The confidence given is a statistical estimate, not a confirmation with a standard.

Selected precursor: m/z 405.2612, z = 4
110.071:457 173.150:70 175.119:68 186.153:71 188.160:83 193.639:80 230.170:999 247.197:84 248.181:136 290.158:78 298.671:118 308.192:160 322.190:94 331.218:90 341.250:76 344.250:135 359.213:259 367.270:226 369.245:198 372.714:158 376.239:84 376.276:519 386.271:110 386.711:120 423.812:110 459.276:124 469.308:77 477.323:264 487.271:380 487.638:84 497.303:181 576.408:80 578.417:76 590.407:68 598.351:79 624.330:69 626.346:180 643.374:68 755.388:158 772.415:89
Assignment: [TMT6plex]-RQEELK[TMT6plex]K[TMT6plex] [50%]; or [TMT6plex]-RQEEIK[TMT6plex]K[TMT6plex] [50%]
Leucine and isoleucine cannot be told apart here.
Observed mass: 1617.016 Da
Explained peaks (best match): 193.639 [b1 2+] | 230.170 [intact tag] | 322.190 [b3 2+] | 367.270 [y2 2+] | 376.276 [y1] | 386.271 [b1] | 386.711 [b4 2+] | 423.812 [y3 2+] | 497.303 [b2-NH3] | 626.346 [b3-NH3] | 643.374 [b3] | 755.388 [b4-NH3] | 772.415 [b4]

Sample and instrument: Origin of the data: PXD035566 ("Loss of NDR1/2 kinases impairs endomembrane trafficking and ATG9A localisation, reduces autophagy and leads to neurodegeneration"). Source organism: Mus musculus. The sample: strain: C57BL/6J background; material: hippocampus; time: postnatal day 20; extract: total proteome (phospho-enrichment flow-through), high-pH reversed-phase fraction; tmt mix: 5 control and 5 Ndr1/2 double knockout hippocampi; fraction: high-pH fraction 4. The protease here was trypsin. Run on Orbitrap Eclipse, fragmented with HCD.